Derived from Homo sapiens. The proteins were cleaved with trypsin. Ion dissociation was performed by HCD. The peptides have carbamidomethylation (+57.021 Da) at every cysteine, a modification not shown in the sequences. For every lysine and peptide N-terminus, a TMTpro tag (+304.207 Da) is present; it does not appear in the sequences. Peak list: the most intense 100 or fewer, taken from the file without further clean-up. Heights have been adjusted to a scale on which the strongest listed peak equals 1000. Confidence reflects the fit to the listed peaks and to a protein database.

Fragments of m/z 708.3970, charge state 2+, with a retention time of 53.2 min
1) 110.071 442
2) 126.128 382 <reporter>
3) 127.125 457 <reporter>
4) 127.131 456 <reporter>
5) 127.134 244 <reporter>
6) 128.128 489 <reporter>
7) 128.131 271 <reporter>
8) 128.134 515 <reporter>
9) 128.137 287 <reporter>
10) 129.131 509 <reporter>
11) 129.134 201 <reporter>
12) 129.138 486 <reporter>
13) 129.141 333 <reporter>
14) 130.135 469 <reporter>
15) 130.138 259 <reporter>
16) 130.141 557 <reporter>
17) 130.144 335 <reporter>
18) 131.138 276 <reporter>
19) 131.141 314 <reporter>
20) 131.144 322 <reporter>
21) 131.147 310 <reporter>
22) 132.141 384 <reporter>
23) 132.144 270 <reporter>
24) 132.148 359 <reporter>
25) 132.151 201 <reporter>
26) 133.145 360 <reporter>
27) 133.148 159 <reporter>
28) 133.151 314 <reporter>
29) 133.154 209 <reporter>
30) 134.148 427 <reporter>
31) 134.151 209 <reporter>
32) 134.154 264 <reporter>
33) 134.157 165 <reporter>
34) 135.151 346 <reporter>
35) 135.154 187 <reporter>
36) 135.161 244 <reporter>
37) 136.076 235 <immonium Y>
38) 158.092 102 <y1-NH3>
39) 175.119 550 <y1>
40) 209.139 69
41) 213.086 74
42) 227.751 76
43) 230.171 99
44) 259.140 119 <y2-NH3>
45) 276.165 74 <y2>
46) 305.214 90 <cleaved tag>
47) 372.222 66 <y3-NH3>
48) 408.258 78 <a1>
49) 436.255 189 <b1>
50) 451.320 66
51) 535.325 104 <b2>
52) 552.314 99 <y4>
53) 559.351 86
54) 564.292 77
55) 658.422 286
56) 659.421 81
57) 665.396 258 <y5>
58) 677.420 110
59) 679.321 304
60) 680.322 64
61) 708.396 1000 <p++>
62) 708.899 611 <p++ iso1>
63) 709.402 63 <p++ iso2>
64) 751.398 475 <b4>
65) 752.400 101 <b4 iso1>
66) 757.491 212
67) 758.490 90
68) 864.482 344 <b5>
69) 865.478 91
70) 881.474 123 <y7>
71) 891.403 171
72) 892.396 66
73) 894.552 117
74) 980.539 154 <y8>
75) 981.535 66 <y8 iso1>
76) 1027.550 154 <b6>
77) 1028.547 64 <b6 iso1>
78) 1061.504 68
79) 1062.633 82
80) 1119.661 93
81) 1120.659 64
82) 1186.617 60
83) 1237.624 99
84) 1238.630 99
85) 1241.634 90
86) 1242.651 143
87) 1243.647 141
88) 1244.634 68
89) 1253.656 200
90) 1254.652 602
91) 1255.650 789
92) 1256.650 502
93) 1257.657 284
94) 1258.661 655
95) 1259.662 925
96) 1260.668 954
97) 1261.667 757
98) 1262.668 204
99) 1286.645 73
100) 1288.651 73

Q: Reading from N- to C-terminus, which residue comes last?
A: R, arginine.

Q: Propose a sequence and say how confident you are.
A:
  MVSEIYLTR [0.99]

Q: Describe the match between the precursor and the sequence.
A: Expected m/z 708.3980; deviation -1.4 ppm.